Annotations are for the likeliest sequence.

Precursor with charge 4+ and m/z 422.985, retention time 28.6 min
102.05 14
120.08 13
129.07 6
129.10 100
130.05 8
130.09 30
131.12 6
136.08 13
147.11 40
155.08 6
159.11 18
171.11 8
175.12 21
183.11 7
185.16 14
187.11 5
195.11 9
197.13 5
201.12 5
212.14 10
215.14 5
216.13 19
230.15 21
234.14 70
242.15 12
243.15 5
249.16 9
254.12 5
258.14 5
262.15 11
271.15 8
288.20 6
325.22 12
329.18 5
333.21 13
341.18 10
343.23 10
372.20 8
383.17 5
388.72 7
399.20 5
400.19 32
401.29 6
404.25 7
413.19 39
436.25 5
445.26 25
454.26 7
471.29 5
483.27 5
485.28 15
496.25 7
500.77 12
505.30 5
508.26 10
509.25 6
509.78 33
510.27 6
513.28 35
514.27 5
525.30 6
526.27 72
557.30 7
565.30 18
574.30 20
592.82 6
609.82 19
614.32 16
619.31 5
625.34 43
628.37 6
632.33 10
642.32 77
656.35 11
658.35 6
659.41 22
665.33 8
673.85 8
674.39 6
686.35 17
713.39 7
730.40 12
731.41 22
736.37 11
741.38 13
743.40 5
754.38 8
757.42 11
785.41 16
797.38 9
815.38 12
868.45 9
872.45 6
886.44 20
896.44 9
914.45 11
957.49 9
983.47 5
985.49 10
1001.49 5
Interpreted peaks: 147.11 y1; 234.14 y2; 333.21 y3; 404.25 y4; 505.30 y5; 388.72 y7++; 445.26 y8++; 509.78 y9++; 574.30 y10++; 609.82 y11++; 673.85 y12++; 230.15 b2; 343.23 b3; 471.29 b4; 592.82 b10++; 129.10 y1-H2O; 130.09 y1-NH3; 216.13 y2-H2O; 436.25 y8-H2O++; 500.77 y9-H2O++; 565.30 y10-H2O++; 665.33 y12-NH3++; 212.14 b2-H2O; 325.22 b3-H2O; 454.26 b4-NH3; 525.30 b5-NH3; 258.14 internal AVS; 102.05 Imm-E
Match: TKLQAEELRDTAVSK [0.99]
Molecular formula: C71H125N21O26; Cleavages seen: 12 of 14; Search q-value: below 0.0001; Protein match: SLH domain-containing protein (KIW84_012805, A0A9D5BIE7); Protein's organism: Pisum sativum; Neutral mass: 1687.911 Da; Order taken from the database: T1-K2, R9-D10

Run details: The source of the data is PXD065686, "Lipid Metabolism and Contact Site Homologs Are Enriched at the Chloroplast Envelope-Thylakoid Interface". organism=Lathyrus oleraceus. Conditions of this sample: material: chloroplast membrane fraction; extract: sucrose gradient membrane fraction, in-gel tryptic digest. Proteins were proteolysed with trypsin. The mass spectrometer was Orbitrap Eclipse.